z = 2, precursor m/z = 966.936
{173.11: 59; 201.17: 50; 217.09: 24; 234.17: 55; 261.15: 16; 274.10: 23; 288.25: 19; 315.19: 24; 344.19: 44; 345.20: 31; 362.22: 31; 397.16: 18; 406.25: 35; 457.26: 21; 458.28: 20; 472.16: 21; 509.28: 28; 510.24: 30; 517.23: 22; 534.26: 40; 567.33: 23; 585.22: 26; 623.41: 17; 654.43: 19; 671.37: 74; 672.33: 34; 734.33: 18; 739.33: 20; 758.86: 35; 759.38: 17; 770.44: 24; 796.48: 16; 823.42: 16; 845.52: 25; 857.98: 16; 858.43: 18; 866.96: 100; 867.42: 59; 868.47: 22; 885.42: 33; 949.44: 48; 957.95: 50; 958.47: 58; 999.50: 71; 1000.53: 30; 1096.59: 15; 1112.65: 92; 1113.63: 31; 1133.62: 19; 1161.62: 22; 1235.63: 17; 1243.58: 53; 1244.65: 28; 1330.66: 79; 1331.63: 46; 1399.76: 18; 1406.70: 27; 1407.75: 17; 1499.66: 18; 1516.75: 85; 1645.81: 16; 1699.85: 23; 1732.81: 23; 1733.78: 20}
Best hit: TVSEGESMLNDVHQGDSK
Match confidence: very strong, 99%
PTMs: none | Formula: C77H125N23O33S | Cleavages seen: 13 of 17 | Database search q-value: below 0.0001 | Species: Nitrosopumilus maritimus | Order not fixed by the main ion series: T1-V2, G5-E6, G15-D16, S17-K18
Interpreted peaks:
m/z 866.96: y16++
m/z 1112.65: y10
m/z 1516.75: y14
m/z 1330.66: y12
m/z 671.37: y6
m/z 999.50: y9
m/z 173.11: a2
m/z 234.17: y2
m/z 1243.58: y11
m/z 201.17: b2
m/z 957.95: precursor-H2O++
m/z 1331.63: y12 iso1
m/z 534.26: y5
m/z 758.86: y14++
m/z 406.25: y4
m/z 672.33: y6 iso1
m/z 885.42: y8
m/z 1113.63: y10 iso1
m/z 1000.53: y9 iso1
m/z 1244.65: y11 iso1
m/z 585.22: b6-H2O
m/z 770.44: y7
m/z 217.09: y2-NH3
m/z 1699.85: b16
m/z 1732.81: y16
m/z 517.23: y5-NH3
m/z 457.26: b5-NH3
m/z 1733.78: y16 iso1
m/z 288.25: b3
m/z 1499.66: y14-NH3
m/z 1399.76: b13
m/z 1645.81: y15
m/z 823.42: y15++
m/z 857.98: y16-H2O++

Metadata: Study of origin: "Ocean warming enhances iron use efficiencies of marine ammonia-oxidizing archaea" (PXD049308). This one is from Nitrosopumilus maritimus SCM1. For digestion, trypsin was used. The mass spectrometer was Orbitrap Fusion. MS2 resolution: low (0.5 m/z tolerance).